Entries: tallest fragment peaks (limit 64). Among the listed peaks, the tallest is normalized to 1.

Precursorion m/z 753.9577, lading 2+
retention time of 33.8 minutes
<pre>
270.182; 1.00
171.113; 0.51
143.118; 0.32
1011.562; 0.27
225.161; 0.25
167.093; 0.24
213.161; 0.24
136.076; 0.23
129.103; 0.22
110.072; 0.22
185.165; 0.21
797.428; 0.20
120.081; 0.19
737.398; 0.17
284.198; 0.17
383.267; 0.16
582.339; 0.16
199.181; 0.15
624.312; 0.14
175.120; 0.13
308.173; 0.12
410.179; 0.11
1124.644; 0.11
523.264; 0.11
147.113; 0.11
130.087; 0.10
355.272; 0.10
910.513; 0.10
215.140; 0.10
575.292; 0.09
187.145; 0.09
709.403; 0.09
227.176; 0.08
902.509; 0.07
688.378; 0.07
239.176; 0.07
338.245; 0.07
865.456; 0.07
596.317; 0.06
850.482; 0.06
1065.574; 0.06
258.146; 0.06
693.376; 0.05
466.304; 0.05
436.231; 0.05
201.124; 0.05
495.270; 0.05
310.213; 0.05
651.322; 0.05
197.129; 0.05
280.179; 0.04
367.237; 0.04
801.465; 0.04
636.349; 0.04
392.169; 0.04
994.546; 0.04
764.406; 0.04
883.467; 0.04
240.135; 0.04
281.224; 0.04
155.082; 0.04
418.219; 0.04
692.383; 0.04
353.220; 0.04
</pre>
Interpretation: GLVLITLSQH(cam)LQK
Certainty: 0.75
Other candidates: none of these, probability 0.25
Neutral mass: 1505.901 Da
Peak assignments: y1 (147.113), y4 (582.339), y6 (797.428), y7 (910.513), y8 (1011.562), y9 (1124.644), b2 (171.113), b3 (270.182), b4 (383.267), y1-H2O (129.103), y1-NH3 (130.087), y2-NH3 (258.146), y5-NH3 (693.376), a2 (143.118), a4 (355.272), int. LV-CO (185.165), int. IT-CO (187.145), int. IT-H2O (197.129), int. LI-CO (199.181), int. LS (201.124), int. LV (213.161), int. IT (215.140), int. LI (227.176), int. H(cam)L-CO (280.179), int. H(cam)L (308.173), int. SQH(cam)-H2O (392.169), int. SQH(cam) (410.179), int. QH(cam)L (436.231), int. LSQH(cam) (523.264), H immonium (110.072)

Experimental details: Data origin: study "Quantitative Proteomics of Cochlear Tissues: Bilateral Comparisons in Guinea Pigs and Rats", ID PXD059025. Organisms in this study: Rattus norvegicus and Cavia porcellus. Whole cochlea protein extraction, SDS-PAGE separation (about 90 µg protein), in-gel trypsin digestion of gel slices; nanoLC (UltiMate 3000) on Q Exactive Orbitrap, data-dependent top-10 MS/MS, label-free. Sample conditions: run type: fraction series; material: cochlea (whole tissue); health: healthy; extract: SDS-PAGE in-gel trypsin digest; fraction: gel slice 4. For digestion, trypsin was used. Instrument used: Q Exactive. Fragmentation used: HCD.